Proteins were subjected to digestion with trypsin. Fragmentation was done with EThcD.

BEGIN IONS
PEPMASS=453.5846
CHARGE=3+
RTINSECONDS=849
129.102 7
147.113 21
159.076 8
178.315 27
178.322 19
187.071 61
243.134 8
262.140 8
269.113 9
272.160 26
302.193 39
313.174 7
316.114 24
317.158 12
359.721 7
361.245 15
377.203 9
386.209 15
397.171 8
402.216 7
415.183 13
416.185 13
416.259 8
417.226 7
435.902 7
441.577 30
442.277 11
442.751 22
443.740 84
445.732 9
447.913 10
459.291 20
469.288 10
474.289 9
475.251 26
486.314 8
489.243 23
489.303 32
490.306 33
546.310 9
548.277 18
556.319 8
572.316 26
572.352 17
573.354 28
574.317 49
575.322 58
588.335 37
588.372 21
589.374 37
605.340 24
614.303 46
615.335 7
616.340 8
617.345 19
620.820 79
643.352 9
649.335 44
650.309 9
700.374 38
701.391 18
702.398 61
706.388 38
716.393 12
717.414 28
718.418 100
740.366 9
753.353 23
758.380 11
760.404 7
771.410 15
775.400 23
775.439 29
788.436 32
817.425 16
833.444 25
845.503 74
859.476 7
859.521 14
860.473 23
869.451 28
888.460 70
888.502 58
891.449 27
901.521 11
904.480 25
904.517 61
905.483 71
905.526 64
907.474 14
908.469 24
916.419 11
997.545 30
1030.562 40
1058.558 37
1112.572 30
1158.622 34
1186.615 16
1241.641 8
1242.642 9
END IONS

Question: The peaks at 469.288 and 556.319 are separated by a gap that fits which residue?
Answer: Observed 87.031, residue mass 87.032, matched to serine (S).

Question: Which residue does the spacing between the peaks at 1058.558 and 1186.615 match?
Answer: The gap amounts to 128.057; the matching residue is glutamine (Q) at residue mass 128.059.

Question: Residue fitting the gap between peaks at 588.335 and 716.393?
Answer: Difference 128.058, in line with glutamine (Q) (residue mass 128.059).

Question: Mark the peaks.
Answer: 147.11 [y1], 475.25 [y4], 588.34 [y5], 716.39 [y6], 402.22 [y7++], 445.73 [y8++], 572.32 [z5], 700.37 [z6], 1058.56 [z10], 1186.62 [z11], 469.29 [b4], 556.32 [b5], 643.35 [b6], 771.41 [b7], 386.21 [b7++], 442.75 [b8++], 302.19 [c2], 486.31 [c4], 788.44 [c7], 901.52 [c8], 1030.56 [c9], 1158.62 [c10], 615.34 [c11++], 129.10 [y1-H2O], 313.17 [b6-H2O++], 377.20 [b7-H2O++], 447.91 [precursor-NH3+++], 272.16 [int AIS]

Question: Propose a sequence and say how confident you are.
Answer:
1. RQAISSQIEQAK | 0.99
Probable co-eluting peptide: ADEVQTLK/2 at m/z 452.24, with 187.07 [b2], 316.11 [b3], 361.25 [y3], 415.18 [b4], 489.30 [y4], 588.37 [y5], 717.41 [y6]